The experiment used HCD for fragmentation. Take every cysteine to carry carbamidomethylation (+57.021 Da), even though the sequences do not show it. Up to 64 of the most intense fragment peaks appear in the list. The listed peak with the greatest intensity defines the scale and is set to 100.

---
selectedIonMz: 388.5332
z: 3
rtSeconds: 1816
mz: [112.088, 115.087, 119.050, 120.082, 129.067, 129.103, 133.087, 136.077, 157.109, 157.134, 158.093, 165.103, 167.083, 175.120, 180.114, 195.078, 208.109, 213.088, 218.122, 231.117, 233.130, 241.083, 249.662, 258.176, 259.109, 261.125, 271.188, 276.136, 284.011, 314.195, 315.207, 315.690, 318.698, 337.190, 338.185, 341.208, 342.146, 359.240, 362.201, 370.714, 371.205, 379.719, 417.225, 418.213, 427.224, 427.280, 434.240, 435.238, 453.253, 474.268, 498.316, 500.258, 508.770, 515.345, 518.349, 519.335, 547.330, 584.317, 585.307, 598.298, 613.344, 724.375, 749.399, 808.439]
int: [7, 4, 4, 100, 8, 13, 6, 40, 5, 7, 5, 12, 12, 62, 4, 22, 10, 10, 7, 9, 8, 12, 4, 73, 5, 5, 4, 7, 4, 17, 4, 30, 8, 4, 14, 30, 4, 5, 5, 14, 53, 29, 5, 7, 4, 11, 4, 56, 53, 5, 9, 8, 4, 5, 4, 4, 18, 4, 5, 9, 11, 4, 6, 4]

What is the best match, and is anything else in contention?
EEFQDAIRR (prob. 0.99)

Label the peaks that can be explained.
112.088 (immonium R-NH3), 120.082 (immonium F), 157.109 (y1-H2O+), 158.093 (y1-NH3+), 175.120 (y1+), 241.083 (b2-H2O+), 249.662 (y4-NH3++), 258.176 (y4++), 276.136 (internal FQ), 314.195 (y2-NH3+), 315.690 (y5++), 370.714 (y6-H2O++), 371.205 (y6-NH3++), 379.719 (y6++), 427.280 (y3-NH3+), 453.253 (y7++), 498.316 (y4-NH3+), 508.770 (y8-H2O++), 515.345 (y4+), 613.344 (y5-NH3+)

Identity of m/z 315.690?
The ion observed at m/z 315.690 is y5++. It represents the last 5 residues (DAIRR), charge 2+.

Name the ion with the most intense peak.
The ion at m/z 120.082 is immonium F, corresponding to the immonium ion of phenylalanine.

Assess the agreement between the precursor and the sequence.
The calculated m/z equals 388.5316; accordingly, the error equals +4.0 ppm.

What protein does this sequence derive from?
Centrosomal protein of 76 kDa (CEP76, Q8TAP6), residues 577 to 585.